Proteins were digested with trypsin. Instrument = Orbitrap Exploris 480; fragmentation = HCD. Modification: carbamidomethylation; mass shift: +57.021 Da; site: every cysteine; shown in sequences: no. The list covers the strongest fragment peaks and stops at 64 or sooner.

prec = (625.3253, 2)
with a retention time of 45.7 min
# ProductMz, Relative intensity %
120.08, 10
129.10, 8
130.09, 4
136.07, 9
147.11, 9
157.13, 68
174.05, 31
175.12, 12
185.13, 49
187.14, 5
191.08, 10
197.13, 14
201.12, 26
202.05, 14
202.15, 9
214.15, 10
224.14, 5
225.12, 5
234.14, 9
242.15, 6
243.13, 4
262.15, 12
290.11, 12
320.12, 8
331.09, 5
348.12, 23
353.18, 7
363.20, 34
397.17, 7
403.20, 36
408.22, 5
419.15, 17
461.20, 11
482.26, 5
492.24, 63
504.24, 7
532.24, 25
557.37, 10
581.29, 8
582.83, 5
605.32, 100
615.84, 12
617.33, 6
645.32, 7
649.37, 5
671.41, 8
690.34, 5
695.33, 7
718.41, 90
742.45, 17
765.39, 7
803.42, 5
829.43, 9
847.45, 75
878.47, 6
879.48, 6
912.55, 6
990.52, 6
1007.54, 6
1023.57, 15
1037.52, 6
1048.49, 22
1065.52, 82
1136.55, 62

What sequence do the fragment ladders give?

Precursor at m/z 625.3253 and 2+, hence neutral mass 1248.636 Da.

y series, C-terminal end first, starting from the mass of water plus a proton (19.018):
y1 175.12: +156.10 = R
y2 262.15: +87.03 = S
y3 363.20: +101.05 = T
y4 492.24: +129.04 = E
y5 605.32: +113.08 = L/I
y6 718.41: +113.09 = L/I
y7 847.45: +129.04 = E
y ion 1065.52: +218.07 = tentatively A + M(+15.99), or M + S, order unknown
y ion 1136.55: +71.03 = A
MH+ - last y ion: 113.09 = L/I

We read the b series from the N-terminus, starting from a proton (1.007):
b2 185.13: +184.12 = tentatively A + L/I, order unknown
b ion 403.20: +218.07 = tentatively A + M(+15.99), or M + S, order unknown
b ion 532.24: +129.04 = E
b ion 645.32: +113.08 = L/I

Together the steps give LA(218.07 Da)ELLETSR, with each open stretch written as its mass. L = Leu or Ile.

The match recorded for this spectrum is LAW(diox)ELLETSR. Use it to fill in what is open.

- W(diox): calculated 218.069, observed 218.07
The peptide's calculated mass is 1248.635 Da.

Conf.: probable, 90%
Assigned peaks:
- 157.13: a2
- 175.12: y1
- 185.13: b2
- 225.12: int EL-H2O
- 243.13: int EL
- 262.15: y2
- 290.11: int AW(diox)
- 320.12: int W(diox)E-CO
- 348.12: int W(diox)E
- 363.20: y3
- 403.20: b3
- 419.15: int AW(diox)E
- 461.20: int W(diox)EL
- 492.24: y4
- 504.24: a4
- 532.24: b4
- 605.32: y5
- 645.32: b5
- 718.41: y6
- 829.43: y7-H2O
- 847.45: y7
- 1048.49: y8-NH3
- 1065.52: y8
- 1136.55: y9